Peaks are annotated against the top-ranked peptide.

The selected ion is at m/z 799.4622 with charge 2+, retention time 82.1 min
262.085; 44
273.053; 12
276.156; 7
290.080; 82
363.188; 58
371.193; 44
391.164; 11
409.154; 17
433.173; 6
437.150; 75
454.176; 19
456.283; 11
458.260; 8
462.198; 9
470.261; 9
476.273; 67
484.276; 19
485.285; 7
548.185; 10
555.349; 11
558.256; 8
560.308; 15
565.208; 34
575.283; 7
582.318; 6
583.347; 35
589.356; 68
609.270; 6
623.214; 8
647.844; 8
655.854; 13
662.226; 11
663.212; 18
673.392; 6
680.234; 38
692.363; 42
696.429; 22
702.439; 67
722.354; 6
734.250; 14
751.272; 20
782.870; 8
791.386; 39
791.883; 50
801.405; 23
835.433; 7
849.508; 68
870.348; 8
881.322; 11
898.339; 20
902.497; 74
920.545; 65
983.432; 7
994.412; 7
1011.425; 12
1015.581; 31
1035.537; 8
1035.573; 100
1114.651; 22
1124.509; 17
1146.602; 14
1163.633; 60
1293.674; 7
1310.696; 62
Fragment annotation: 902.497 [y8], 371.193 [b3], 692.363 [y6], 583.347 [b5], 1015.581 [y9], 1114.651 [y10], 696.429 [b6], 484.276 [b4], 555.349 [a5], 456.283 [a4]
What it could be:
* LEQIVLPLPGYDIK (prob. 90%)
Modifications: none | Calculated monoisotopic mass: 1596.9127 Da | Share of listed intensity explained: 18% | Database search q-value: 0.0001 | Order not fixed by the main ion series: L1-Q3, P7-L8, P9-K14
Probable co-eluting peptide: C(cam)EFQDAFLLISEK (2+), giving 276.156 [y2], 290.080 [b2], 363.188 [y3], 437.150 [b3], 476.273 [y4], 565.208 [b4], 589.356 [y5], 680.234 [b5], 702.439 [y6], 751.272 [b6], 849.508 [y7], 898.339 [b7], 920.545 [y8], 1011.425 [b8], 1035.573 [y9], 1124.509 [b9], 1163.633 [y10], 1310.696 [y11]

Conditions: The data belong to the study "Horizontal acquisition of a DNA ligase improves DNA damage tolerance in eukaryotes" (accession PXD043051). Organism of origin: Adineta vaga. Sample details: material: whole animal soluble protein extract. Proteins were cut into peptides with trypsin. The mass spectrometer used for acquisition was timsTOF Pro.